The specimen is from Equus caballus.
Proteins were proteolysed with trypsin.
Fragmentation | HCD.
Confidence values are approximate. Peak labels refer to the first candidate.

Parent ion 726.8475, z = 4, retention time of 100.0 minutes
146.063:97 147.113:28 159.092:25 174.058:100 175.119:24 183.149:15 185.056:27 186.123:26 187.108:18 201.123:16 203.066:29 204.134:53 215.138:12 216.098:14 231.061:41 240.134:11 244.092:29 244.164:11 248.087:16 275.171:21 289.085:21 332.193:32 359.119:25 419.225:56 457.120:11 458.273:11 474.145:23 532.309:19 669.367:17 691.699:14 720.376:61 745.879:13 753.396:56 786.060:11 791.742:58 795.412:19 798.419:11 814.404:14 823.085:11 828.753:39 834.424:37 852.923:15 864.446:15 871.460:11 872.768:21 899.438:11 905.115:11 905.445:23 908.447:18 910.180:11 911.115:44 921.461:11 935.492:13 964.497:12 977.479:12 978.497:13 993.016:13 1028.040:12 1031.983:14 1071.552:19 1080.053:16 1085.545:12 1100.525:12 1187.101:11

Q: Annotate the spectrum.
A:
147.113 y1 +K
204.134 y2 +G
275.171 y3 +A
332.193 y4 +G
419.225 y5 +S
532.309 y6 +L
669.367 y7 +H
1080.053 y20 2+
720.376 y20 3+
753.396 y21 3+ +V
1187.101 y22 2+ +D
791.742 y22 3+
834.424 y23 3+ +Q
872.768 y24 3+ +D
911.115 y25 3+ +D
174.058 b1 +[Acetyl]-M
289.085 b2 +D
186.123 y2-H2O
187.108 y2-NH3
935.492 y17-NH3 2+
1071.552 y20-NH3 2+
146.063 a1
201.123 internal LS
203.066 internal DD-CO
216.098 internal SGA
231.061 internal DD
244.092 internal DQ
359.119 internal DDQ
474.145 internal DDQD

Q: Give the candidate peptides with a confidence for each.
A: [Acetyl]-MDDQDVSANPRGSFRQFLEHLSGAGK, probability 99%

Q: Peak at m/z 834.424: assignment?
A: The identity of the m/z 834.424 peak is y23 3+: the last 23 residues (QDVSANPRGSFRQFLEHLSGAGK), charge 3+.